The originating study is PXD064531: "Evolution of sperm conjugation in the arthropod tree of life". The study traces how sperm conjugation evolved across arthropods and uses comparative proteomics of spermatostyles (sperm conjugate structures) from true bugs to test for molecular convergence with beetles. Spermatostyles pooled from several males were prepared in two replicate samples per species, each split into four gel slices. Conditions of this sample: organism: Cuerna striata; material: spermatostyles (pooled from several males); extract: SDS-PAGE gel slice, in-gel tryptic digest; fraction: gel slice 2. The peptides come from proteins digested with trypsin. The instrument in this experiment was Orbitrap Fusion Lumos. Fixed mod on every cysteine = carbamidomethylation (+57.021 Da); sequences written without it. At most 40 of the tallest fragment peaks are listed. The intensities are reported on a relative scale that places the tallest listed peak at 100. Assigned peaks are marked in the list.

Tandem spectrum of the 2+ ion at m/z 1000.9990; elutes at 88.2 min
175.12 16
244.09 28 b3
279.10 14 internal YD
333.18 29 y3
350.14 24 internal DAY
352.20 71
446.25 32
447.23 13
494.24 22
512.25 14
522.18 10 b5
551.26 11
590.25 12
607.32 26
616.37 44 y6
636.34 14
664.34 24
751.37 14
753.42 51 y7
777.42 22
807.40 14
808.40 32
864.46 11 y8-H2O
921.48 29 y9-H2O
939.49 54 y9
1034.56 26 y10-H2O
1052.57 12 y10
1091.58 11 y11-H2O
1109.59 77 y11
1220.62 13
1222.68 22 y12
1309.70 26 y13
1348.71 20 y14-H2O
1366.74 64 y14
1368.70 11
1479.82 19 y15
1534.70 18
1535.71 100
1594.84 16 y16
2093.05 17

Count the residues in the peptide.
The peptide is 20 residues long.

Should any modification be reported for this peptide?
No.

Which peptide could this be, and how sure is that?
GDAYDLGSLGLGEHGILGEK (0.99)

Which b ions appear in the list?
b3 and b5.

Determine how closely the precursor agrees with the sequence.
Calculated m/z 1000.9998 implies an error of -0.8 ppm.

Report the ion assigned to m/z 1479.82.
Peak m/z 1479.82 -> y15: the last 15 residues (LGSLGLGEHGILGEK), charge 1+.

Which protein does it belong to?
Uncharacterized protein (g.35927, A0A1B6EI96, Cuerna arida), residues 169 to 188.